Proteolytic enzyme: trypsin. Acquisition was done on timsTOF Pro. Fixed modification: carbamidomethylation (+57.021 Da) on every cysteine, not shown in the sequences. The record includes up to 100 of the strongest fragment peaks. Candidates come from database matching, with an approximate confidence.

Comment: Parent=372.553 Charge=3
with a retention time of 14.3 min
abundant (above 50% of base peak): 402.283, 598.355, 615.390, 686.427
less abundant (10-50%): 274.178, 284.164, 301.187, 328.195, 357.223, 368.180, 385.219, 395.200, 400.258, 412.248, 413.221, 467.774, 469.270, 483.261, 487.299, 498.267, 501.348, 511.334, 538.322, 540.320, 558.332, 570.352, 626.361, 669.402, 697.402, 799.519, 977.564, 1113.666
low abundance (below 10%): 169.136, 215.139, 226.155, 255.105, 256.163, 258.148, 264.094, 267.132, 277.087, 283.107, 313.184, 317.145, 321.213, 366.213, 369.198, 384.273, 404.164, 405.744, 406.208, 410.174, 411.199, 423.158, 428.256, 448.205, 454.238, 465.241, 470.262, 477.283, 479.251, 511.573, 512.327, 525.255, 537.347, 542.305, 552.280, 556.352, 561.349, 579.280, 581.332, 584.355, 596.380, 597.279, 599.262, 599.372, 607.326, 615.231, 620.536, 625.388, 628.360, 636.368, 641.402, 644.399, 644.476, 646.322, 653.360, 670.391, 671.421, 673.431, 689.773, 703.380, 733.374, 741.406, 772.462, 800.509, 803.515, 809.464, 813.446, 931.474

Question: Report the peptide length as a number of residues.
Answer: 10 residues long.

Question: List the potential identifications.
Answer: QSTIANVVRK
Reliability: confident

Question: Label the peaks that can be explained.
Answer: {"686.427": "y6", "615.390": "y5", "402.283": "y3", "669.402": "y6-NH3", "799.519": "y7", "501.348": "y4", "558.332": "precursor(2+)", "483.261": "b5-H2O", "400.258": "y7(2+)", "317.145": "b3", "813.446": "b8", "384.273": "y3-H2O", "313.184": "internal-NVV"}

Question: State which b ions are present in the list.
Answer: b3 and b8.

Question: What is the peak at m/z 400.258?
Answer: Ion: y7(2+). m/z: 400.258. Corresponds to the last 7 residues (IANVVRK), charge 2+.